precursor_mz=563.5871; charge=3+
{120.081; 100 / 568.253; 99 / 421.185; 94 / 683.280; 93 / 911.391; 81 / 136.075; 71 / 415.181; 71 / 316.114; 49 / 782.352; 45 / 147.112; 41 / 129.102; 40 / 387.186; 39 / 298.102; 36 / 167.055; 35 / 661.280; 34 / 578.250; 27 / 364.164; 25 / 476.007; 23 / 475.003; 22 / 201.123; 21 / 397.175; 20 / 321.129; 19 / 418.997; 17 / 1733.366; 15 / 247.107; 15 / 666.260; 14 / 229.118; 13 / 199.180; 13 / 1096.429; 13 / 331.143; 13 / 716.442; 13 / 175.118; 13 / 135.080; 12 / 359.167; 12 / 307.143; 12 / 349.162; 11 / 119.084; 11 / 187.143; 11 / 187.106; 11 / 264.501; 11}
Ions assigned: y1 (147.112) | y2 (307.143) | y3 (364.164) | y4 (421.185) | y5 (568.253) | y6 (683.280) | y7 (782.352) | y8 (911.391) | b3 (316.114) | b4 (415.181) | b5 (578.250) | y1-18 (129.102) | y6-17 (666.260) | b3-18 (298.102) | b4-18 (397.175) | b6-18 (661.280) | a4 (387.186) | internal TV (201.123) | internal VE (229.118) | imm. F (120.081) | imm. Y (136.075)
Likeliest peptide: (ac)-ESGVYTVEVDFGGC(cam)K
Estimated confidence: 0.90
Chemical formula: C73H109N17O27S; Error: -0.3 ppm; Organism: Flavobacterium johnsoniae; Order not shown by the fragments: E1-G3, T6-V7

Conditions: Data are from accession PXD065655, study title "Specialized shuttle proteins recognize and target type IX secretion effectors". The biological source of the sample is Flavobacterium johnsoniae. Peptides were produced with trypsin as the protease. For these measurements the instrument was Q Exactive Plus. Fragment m/z values are singly charged equivalents where a charge could be assigned, and as recorded otherwise.